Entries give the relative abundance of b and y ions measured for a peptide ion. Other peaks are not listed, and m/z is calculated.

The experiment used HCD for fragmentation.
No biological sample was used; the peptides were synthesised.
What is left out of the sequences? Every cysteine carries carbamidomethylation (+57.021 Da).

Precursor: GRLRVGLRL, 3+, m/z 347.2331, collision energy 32
132.102 (19) "y(1)",
214.130 (50) "b(2)",
242.161 (44) "b(4)++",
288.203 (25) "y(2)",
320.206 (19) "b(6)++",
327.214 (19) "b(3)",
357.243 (100) "y(6)++",
376.748 (19) "b(7)++",
401.287 (19) "y(3)",
413.785 (75) "y(7)++",
458.309 (100) "y(4)",
483.315 (19) "b(4)",
557.377 (38) "y(5)"

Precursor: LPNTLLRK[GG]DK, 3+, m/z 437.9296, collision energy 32
147.113 (6) "y(1)",
211.144 (2) "b(2)",
262.140 (3) "y(2)",
387.235 (3) "y(5)++",
426.235 (3) "b(4)",
443.777 (6) "y(6)++",
494.301 (32) "y(7)++",
504.278 (4) "y(3)",
539.319 (1) "b(5)",
551.322 (85) "y(8)++",
599.849 (100) "y(9)++",
660.379 (6) "y(4)",
773.463 (13) "y(5)",
886.547 (10) "y(6)",
987.595 (14) "y(7)",
1101.637 (10) "y(8)"

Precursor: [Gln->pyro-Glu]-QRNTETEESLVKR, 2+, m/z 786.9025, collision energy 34
175.119 (100) "y(1)",
268.140 (33) "b(2)",
303.214 (10) "y(2)",
382.183 (7) "b(3)",
402.282 (9) "y(3)",
481.269 (2) "y(8)++",
483.231 (2) "b(4)",
486.207 (3) "b(8)++",
515.366 (5) "y(4)",
545.791 (2) "y(9)++",
596.314 (2) "y(10)++",
602.398 (30) "y(5)",
612.274 (17) "b(5)",
713.321 (5) "b(6)",
731.441 (24) "y(6)",
842.364 (13) "b(7)",
860.484 (14) "y(7)",
961.531 (37) "y(8)",
971.406 (19) "b(8)",
1058.438 (10) "b(9)",
1090.574 (14) "y(9)",
1171.523 (19) "b(10)",
1191.622 (11) "y(10)",
1270.591 (18) "b(11)",
1305.664 (19) "y(11)",
1398.686 (44) "b(12)"